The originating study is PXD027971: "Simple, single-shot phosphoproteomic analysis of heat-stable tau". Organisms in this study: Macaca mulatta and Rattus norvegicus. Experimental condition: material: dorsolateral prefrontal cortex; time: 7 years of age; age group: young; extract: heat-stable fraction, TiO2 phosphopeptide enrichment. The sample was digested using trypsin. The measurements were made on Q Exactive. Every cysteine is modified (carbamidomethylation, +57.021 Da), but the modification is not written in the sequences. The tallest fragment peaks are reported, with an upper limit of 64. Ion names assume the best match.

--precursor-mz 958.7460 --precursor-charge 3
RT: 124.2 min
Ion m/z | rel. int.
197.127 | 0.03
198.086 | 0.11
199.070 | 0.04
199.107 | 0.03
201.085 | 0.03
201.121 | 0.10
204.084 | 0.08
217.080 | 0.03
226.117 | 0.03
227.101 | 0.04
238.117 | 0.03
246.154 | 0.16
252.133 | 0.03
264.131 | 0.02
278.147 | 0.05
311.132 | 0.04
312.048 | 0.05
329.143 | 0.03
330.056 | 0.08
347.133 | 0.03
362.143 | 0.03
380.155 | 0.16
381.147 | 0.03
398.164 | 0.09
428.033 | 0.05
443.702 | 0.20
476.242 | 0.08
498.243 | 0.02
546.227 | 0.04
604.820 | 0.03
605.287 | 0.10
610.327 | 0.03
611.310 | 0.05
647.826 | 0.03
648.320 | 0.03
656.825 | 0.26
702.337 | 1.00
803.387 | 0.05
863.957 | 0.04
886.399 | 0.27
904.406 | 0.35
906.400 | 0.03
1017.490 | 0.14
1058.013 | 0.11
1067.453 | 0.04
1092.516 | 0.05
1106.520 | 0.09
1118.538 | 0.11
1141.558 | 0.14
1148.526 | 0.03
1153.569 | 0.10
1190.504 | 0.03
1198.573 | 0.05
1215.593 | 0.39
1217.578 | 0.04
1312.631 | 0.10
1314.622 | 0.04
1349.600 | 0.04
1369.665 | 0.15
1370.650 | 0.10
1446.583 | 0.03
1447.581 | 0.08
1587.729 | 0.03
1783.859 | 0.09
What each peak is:
  246.154 y2
  476.242 y4
  605.287 y5
  702.337 y6
  904.406 y7
  1017.490 y8
  1118.538 y9
  1215.593 y10
  1312.631 y11
  656.825 y11++
  1369.665 y12
  1587.729 y14
  1783.859 y16
  1058.013 y19++
  201.085 b2
  329.143 b3
  886.399 y7-H2O
  443.702 y7-H2O++
  1198.573 y10-NH3
  647.826 y11-H2O++
  1092.516 y20-H3PO4++
  311.132 b3-H2O
  398.164 b4-H3PO4
  197.127 PV internal
  199.107 PT internal
  227.101 PE internal
  252.133 GPP internal
  611.310 PPTLW[Oxidation] internal
Likeliest peptide: EAQS[Phospho]PS[Phospho]PPHPVSMGPPTLW[Oxidation]PETEAR, 99%
Formula: C119H182N32O45P2S | Theoretical neutral mass: 2873.2133 Da | Error: +1.0 ppm | Intensity explained: 68% | Bonds covered: 15 of 24 | From protein: Microtubule-associated protein 1A (MAP1A, H9Z8Z8) | Position in protein: 2080-2104 | Stretches of unproven order: E1-A2, S4-S6, P7-H9, P10-V11, S12-M13, T22-E23, A24-R25